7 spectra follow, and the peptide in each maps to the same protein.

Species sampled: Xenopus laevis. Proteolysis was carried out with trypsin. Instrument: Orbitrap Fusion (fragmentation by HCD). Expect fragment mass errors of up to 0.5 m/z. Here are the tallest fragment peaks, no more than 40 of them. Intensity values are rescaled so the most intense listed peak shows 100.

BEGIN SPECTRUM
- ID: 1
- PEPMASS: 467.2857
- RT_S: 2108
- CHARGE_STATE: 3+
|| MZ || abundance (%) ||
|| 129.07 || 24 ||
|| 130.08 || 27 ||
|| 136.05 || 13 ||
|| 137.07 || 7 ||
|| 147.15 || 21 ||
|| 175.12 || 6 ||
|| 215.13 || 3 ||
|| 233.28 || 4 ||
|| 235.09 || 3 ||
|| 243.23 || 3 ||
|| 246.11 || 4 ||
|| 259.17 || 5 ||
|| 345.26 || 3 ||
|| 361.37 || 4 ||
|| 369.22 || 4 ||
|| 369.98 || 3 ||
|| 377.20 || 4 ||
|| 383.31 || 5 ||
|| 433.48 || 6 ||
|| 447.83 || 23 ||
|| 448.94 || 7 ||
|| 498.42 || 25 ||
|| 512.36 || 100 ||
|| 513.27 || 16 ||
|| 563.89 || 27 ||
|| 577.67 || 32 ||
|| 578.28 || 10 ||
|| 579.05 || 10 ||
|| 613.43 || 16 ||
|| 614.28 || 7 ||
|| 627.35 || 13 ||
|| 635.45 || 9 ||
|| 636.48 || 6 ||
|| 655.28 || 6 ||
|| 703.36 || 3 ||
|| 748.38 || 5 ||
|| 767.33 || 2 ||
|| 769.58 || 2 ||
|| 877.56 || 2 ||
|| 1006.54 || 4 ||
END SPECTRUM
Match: LRRLLLEEMVK
Probability: 99%
Not ruled out: nothing close
Explained peaks: {"b8^2": 512.36, "b9^2": 577.67, "y1-NH3": 130.08, "y1-H2O": 129.07, "b7^2": 447.83, "y1": 147.15, "b2^2": 136.05, "b10^2": 627.35, "y6": 748.38, "b6^2": 383.31, "y2": 246.11, "y3": 377.20, "b7-NH3": 877.56}

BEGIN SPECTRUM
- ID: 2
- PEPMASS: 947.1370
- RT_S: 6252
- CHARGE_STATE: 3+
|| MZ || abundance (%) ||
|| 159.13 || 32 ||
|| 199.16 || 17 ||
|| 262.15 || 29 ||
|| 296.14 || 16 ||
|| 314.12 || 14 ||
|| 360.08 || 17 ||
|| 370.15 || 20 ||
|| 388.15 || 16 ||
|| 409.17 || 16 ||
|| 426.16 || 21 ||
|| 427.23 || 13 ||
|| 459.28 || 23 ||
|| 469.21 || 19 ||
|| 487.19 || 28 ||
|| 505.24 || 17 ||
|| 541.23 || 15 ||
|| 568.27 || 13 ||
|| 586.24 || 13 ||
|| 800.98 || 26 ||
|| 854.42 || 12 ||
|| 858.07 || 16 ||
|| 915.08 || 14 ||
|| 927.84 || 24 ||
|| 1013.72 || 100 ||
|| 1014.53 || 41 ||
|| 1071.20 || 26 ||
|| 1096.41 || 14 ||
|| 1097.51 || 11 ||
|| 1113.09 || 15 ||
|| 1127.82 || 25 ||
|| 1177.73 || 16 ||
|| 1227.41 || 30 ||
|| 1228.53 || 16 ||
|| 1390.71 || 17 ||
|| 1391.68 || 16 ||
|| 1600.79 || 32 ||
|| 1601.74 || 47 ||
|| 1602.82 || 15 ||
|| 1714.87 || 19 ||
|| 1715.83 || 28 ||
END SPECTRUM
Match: GGSWVVIDPTINPLYMELYADKDSR
Probability: 99%
Not ruled out: nothing close
Explained peaks: {"y17^2": 1013.72, "Imm-W": 159.13, "y13": 1600.79, "y2": 262.15, "b5": 487.19, "y18^2": 1071.20, "y13^2": 800.98, "y19^2": 1127.82, "a5": 459.28, "b4-H2O": 370.15, "b5-H2O": 469.21, "y14": 1714.87, "y4": 505.24, "y11": 1390.71, "y3-NH3 or a4": 360.08, "b4": 388.15, "y14^2": 858.07, "y9": 1096.41, "b6": 586.24, "b6-H2O": 568.27, "y7": 854.42, "y9 M+1": 1097.51}

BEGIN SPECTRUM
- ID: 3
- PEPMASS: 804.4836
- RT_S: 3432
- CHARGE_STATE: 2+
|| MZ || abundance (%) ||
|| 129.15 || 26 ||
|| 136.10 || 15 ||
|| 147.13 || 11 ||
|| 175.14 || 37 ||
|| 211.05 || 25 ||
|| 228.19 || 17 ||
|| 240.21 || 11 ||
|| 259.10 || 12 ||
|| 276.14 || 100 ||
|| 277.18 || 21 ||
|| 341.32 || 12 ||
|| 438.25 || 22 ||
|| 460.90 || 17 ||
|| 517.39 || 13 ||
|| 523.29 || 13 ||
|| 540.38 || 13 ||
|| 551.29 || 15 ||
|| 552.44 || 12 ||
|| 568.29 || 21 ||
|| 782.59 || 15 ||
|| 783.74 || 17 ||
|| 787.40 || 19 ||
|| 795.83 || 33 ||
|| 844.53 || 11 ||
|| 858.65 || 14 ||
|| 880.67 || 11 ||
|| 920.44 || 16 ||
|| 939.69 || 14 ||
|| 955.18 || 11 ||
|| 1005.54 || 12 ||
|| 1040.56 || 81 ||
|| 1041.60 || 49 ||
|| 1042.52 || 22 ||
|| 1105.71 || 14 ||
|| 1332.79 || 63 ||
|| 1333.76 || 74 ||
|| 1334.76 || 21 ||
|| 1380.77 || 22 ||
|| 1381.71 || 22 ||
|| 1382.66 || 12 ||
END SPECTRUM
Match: ARLGGIPVGVIAVETR
Probability: 99%
Not ruled out: nothing close
Explained peaks: {"y2": 276.14, "y10": 1040.56, "b14": 1332.79, "y10 M+1": 1041.60, "y1": 175.14, "precursor-H2O^2": 795.83, "b2-NH3": 211.05, "y14": 1380.77, "y14 M+1": 1381.71, "b5-NH3": 438.25, "b6": 568.29, "y7": 787.40, "b10^2": 460.90, "b2": 228.19, "b10": 920.44, "b6-NH3": 551.29, "b11^2": 517.39, "a6": 540.38, "b3": 341.32, "y2-NH3": 259.10, "y8": 844.53}

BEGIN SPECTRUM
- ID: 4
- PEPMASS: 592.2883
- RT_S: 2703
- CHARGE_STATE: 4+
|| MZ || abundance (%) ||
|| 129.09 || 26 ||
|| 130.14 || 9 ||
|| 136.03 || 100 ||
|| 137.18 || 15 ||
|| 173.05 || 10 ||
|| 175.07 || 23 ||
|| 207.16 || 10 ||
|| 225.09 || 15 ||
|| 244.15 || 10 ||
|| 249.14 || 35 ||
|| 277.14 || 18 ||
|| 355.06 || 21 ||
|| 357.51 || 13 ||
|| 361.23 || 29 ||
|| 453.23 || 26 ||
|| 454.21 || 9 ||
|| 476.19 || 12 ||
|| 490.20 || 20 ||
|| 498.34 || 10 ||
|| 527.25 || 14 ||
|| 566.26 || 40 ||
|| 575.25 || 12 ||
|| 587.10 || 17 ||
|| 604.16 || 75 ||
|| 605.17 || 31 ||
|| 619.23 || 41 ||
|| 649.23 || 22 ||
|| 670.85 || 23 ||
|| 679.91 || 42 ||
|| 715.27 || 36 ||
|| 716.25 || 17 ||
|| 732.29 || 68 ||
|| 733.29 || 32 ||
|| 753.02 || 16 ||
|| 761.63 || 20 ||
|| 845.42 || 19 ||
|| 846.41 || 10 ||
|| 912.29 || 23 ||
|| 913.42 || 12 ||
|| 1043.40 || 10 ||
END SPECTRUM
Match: HSDLITKEASFEYLQNEGER
Probability: 99%
Not ruled out: nothing close
Explained peaks: {"Imm-Y": 136.03, "y5": 604.16, "y6": 732.29, "b12^2": 679.91, "b5": 566.26, "y6 M+1": 733.29, "y5 M+1": 605.17, "y3": 361.23, "b4": 453.23, "y1": 175.07, "b6-H2O": 649.23, "b13^2": 761.63, "y4": 490.20, "y7": 845.42, "b2": 225.09, "b9^2": 498.34, "y7 M+1": 846.41, "b2-H2O": 207.16, "b4 M+1": 454.21}

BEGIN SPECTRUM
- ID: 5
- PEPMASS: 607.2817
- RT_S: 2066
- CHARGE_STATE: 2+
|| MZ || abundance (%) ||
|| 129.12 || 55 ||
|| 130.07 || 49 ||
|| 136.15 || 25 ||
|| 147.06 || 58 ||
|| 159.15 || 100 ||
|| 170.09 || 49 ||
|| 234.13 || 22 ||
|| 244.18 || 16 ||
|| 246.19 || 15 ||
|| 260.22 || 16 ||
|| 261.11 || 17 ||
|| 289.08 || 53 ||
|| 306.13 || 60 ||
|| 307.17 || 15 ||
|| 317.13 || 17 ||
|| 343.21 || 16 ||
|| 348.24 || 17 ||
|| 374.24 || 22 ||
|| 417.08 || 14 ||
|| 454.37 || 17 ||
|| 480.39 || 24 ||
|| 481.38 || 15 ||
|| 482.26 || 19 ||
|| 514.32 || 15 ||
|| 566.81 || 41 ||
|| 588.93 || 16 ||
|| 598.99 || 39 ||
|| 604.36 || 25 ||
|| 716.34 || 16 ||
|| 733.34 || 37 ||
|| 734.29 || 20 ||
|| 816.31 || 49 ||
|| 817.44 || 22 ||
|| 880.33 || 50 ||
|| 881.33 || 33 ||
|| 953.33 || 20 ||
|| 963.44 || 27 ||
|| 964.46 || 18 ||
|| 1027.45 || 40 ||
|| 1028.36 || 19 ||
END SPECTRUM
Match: WFM(+15.99)ETEGAVK
Probability: 99%
Not ruled out: nothing close
Explained peaks: {"a2": 306.13, "y1": 147.06, "y1-H2O": 129.12, "y8": 880.33, "y9": 1027.45, "y7": 733.34, "y8 M+1": 881.33, "y6": 604.36, "y4": 374.24, "y7 M+1": 734.29, "y9 M+1": 1028.36, "y3": 317.13, "y7-NH3": 716.34, "y9^2": 514.32, "y2": 246.19}

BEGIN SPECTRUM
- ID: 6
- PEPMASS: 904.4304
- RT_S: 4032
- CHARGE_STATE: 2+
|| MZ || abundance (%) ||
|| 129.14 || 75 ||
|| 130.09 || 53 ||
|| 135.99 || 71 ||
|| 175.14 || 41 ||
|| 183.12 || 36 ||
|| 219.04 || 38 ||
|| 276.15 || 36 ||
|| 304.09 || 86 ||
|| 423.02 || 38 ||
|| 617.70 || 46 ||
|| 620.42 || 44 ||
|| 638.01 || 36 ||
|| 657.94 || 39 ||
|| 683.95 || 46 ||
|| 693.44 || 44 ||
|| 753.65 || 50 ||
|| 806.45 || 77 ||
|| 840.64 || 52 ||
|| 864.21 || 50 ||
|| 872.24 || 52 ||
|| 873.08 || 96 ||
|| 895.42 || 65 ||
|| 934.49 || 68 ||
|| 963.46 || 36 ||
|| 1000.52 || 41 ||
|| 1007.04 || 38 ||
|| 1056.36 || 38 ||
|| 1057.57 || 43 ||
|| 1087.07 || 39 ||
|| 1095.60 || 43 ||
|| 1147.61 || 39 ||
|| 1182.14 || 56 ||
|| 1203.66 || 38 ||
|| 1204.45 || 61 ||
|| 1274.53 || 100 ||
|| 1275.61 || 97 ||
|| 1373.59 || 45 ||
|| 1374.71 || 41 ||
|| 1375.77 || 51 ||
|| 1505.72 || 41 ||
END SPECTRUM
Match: M(+15.99)GVMVAFNKFEDFTR
Probability: 85%
Not ruled out: MGVM(+15.99)VAFNKFEDFTR, probability 10%
Explained peaks (best match): {"y10": 1274.53, "y10 M+1": 1275.61, "b3": 304.09, "precursor-H2O^2": 895.42, "y11": 1373.59, "b12^2": 693.44, "y1": 175.14, "y11 M+1": 1374.71, "y3": 423.02, "y9": 1203.66, "y8": 1056.36, "y2 or a3": 276.15, "y10^2": 638.01}

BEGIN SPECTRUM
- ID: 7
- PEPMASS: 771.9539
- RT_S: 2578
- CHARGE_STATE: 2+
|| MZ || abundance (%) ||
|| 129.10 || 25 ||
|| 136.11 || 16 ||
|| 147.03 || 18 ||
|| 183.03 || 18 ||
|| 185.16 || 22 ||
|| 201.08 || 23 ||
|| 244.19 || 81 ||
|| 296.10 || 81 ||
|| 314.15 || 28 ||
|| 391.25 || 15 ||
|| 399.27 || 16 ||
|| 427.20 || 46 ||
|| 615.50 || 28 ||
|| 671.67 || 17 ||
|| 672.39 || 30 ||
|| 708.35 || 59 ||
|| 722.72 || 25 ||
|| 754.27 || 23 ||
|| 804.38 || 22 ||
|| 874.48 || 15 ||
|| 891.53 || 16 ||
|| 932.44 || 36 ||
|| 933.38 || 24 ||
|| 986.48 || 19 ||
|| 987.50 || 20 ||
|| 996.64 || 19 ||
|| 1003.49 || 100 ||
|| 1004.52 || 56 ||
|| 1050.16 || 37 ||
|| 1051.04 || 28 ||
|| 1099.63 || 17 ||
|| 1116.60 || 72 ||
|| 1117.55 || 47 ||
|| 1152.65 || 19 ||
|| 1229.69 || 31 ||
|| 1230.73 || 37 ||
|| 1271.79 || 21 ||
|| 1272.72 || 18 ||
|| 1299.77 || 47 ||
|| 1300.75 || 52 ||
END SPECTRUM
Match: VTILIAQQREFPK
Probability: 99%
Not ruled out: nothing close
Explained peaks: {"y8": 1003.49, "y2": 244.19, "b3-H2O": 296.10, "y9": 1116.60, "y8 M+1": 1004.52, "y9 M+1": 1117.55, "b11": 1299.77, "b4": 427.20, "y7": 932.44, "y10": 1229.69, "y11^2": 672.39, "y10^2": 615.50, "b3": 314.15, "y12^2": 722.72, "y1-H2O": 129.10, "y7 M+1": 933.38, "b2": 201.08, "y6": 804.38, "b10": 1152.65, "y8-NH3": 986.48, "b2-H2O": 183.03, "y1": 147.03, "y9-NH3": 1099.63, "a4": 399.27, "y3": 391.25}

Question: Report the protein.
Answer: acetyl-CoA carboxylase (LOC108715603, A0A1L8HZX3).